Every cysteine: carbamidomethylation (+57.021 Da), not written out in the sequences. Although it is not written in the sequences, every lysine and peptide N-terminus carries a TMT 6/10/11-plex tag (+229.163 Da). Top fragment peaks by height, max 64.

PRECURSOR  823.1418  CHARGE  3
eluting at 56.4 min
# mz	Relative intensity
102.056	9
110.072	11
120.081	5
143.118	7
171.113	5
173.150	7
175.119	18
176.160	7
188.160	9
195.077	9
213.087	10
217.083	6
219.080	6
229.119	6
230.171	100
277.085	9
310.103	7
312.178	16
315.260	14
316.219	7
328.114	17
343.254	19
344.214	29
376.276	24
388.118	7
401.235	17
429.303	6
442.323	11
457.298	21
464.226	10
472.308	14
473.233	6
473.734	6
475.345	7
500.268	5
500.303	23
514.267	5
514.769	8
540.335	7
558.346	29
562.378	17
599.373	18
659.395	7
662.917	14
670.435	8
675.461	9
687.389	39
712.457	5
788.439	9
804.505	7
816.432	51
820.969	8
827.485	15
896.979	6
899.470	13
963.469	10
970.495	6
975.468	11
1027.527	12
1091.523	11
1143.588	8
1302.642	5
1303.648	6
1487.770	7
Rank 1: NGVVLDSNDKYEISVK
Confidence: almost certain
Modifications: only the fixed ones | Molecular formula: C101[13C]12H186N23[15N]3O34 | Monoisotopic mass: 2466.3938 Da | Bonds covered: 12 of 15 | Taxon: Mus musculus | Observed mass: 2466.404 Da | Residues whose order the peaks leave open: S7-D9, K10-Y11
Ion assignments: 102.056 (Imm-E), 230.171 (cleaved tag), 316.219 (a1), 344.214 (b1), 376.276 (y1), 401.235 (b2), 472.308 (a3), 475.345 (y2), 500.303 (b3), 562.378 (y3), 599.373 (b4), 662.917 (y7^2+), 675.461 (y4), 712.457 (b5), 804.505 (y5), 820.969 (y10^2+), 827.485 (b6), 896.979 (b12^2+), 1143.588 (b9)

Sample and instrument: Taxon: Mus musculus. The sample: material: skeletal muscle. The peptides result from digestion with trypsin. Instrument: Q Exactive HF.